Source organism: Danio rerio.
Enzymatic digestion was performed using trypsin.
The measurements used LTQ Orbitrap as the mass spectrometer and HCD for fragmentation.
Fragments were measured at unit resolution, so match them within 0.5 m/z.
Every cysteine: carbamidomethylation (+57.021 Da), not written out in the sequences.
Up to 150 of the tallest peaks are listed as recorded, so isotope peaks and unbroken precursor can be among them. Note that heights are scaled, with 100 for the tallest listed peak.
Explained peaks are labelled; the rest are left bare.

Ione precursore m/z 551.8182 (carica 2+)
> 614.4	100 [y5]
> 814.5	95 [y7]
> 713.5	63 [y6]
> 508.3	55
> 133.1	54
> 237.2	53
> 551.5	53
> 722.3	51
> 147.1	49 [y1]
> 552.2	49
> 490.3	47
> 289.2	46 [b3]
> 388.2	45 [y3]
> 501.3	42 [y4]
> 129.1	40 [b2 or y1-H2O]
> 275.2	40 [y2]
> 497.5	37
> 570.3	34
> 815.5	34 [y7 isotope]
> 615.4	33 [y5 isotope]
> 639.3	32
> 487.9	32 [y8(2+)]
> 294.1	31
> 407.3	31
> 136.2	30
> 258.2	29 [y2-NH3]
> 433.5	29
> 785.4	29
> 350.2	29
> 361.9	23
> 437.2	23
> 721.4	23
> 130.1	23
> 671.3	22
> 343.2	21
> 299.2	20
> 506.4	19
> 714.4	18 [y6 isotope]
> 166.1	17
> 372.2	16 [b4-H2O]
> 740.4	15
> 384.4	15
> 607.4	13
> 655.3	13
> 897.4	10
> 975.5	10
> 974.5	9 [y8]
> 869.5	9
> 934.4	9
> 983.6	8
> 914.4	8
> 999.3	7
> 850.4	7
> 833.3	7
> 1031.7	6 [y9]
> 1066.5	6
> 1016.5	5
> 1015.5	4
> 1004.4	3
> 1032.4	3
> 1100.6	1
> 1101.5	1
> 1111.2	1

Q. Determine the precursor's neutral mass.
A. 1101.622 Da. Working: subtract the proton mass 1.00728 from the m/z, then multiply by 2.

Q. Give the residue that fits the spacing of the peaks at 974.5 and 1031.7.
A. The two peaks differ by 57.2; this matches glycine (G), residue mass 57.0.

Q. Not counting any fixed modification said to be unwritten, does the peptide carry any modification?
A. No.

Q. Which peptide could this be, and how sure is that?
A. AGCTVLLIQK
Conf.: 99%

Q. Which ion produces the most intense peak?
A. m/z 614.4 represents y5, namely the last 5 residues (LLIQK), charge 1+.